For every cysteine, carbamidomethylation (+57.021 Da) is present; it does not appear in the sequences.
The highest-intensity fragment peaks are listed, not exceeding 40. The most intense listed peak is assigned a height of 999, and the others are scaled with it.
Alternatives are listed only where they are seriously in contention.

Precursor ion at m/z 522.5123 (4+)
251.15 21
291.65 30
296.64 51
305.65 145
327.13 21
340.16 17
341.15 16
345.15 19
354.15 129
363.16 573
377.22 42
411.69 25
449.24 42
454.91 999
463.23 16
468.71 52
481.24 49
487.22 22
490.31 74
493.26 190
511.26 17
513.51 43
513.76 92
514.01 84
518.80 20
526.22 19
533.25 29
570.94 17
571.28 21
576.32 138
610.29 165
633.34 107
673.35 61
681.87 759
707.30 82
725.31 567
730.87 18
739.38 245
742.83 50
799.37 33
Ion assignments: 377.22 y3, 490.31 y4, 518.80 y8^2, 576.32 y9^2, 633.34 y10^2, 681.87 y11^2, 454.91 y11^3, 739.38 y12^2, 493.26 y12^3, 251.15 b2, 481.24 b4, 610.29 b5, 305.65 b5^2, 725.31 b6, 363.16 b6^2, 411.69 b7^2, 468.71 b8^2, 526.22 b9^2, 742.83 b12^2, 799.37 b13^2, 533.25 b13^3, 570.94 b14^3, 673.35 y11-17^2, 730.87 y12-17^2, 463.23 b4-18, 296.64 b5-18^2, 707.30 b6-18, 354.15 b6-18^2, 327.13 int DPN, 571.28 b14^3 isotope
Peptide candidates:
#1 IHETEDPNDNRYLLVMK (0.99)
Precursor mass error: +2.3 ppm
Taxon: Mus musculus
Observed mass: 2086.020 Da
Residues the ladder does not order: I1-H2, E3-T4, N10-Y12, V15-K17

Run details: The material is from Mus musculus. The sample: run type: fraction series; strain: C57BL/6; material: cerebellum; extract: synaptosome fraction; treatment: DSSO cross-linking; fraction: SCX fraction 19. Digestion of the proteins employed trypsin. Acquired on LTQ Orbitrap Elite with CID.